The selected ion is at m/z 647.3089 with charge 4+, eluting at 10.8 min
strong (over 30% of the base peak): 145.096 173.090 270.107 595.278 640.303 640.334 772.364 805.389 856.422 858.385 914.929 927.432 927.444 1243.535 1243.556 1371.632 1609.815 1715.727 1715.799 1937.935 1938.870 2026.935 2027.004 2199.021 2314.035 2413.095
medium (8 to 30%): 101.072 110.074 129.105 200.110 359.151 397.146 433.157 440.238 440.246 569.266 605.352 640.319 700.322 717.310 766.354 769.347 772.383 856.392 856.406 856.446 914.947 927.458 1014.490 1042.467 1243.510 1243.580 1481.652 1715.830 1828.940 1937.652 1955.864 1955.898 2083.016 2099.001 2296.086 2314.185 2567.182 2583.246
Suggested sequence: TAVDTAAQISEQKSNDASEAEHQR (very high, 99%)
PTMs: none
Calculated monoisotopic mass: 2585.1954 Da
Precursor mass error: +4.3 ppm
Matched intensity: 41%
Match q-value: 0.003
Species: Homo sapiens
Residues whose order the peaks leave open: T1-A2, D4-T5, A7-Q8, S10-Q12, S14-N15, H22-R24
Peak identities:
101.072	immonium Q
110.074	immonium H
145.096	a(2)
173.090	b(2)
440.238	y(3)
569.266	y(4)
640.319	y(5)
700.322	y(19)^3
769.347	y(6)
772.364	y(21)^3
805.389	y(22)^3
856.392	y(7)
858.385	y(15)^2
914.929	y(16)^2
927.432	y(8)
1014.490	y(18)^2
1042.467	y(9)
1243.535	y(11)
1371.632	y(12)
1481.652	y(13)-H2O
1715.727	y(15)
1938.870	y(17)-H2O
2099.001	y(19)

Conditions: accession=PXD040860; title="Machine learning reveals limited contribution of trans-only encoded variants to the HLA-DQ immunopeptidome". Organism(s): Homo sapiens. Sample details: run type: fraction series; strain: IHW09013; material: HLA-homozygous B lymphoblastoid cells; medium: RPMI with 15% fetal bovine serum and sodium pyruvate; extract: HLA-DQ-bound peptides (SPVL3 antibody affinity eluate); fraction: RP-HPLC fraction 17. Proteolytic digestion was not part of the sample preparation. The data come from TripleTOF 5600.